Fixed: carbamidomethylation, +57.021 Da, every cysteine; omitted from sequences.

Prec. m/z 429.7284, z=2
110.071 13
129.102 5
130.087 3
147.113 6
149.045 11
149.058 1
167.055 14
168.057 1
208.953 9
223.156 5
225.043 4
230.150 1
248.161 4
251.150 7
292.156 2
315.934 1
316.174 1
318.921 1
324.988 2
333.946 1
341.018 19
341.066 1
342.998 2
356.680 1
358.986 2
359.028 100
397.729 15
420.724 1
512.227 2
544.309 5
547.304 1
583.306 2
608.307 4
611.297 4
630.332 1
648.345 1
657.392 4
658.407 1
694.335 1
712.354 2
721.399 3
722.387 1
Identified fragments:
y1 +K: 147.113
y2 +T: 248.161
y6: 608.307
b2 +HL: 251.150
b5 +M(+15.99)GG: 512.227
b6 +V: 611.297
b7++ +T: 356.680
y1-H2O: 129.102
y1-NH3: 130.087
y2-H2O: 230.150
y6-CH4SO: 544.309
y7-CH4SO: 657.392
b7-CH4SO: 648.345
b7-H2O: 694.335
a2: 223.156
a6: 583.306
precursor-CH4SO++: 397.729
precursor-H2O++: 420.724
Imm-H: 110.071
Proposed sequence: HLM(+15.99)GGVTK - 99%
Modified residues: oxidation on M3
Elemental formula: C36H63N11O11S
Monoisotopic mass: 857.4429 Da
Precursor mass error: -0.8 ppm
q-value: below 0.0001
Protein match: Small ribosomal subunit protein bS16 (rpsP, A0AB37MEI3)
Residues: 84-91
Species: Bacteroides intestinalis
Order not shown by the fragments: H1-L2, M3-G5

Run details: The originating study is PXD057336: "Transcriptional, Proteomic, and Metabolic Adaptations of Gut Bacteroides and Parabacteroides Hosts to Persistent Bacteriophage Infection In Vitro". Protease for the digest: trypsin. Instrument and fragmentation method: Orbitrap Exploris 480, HCD.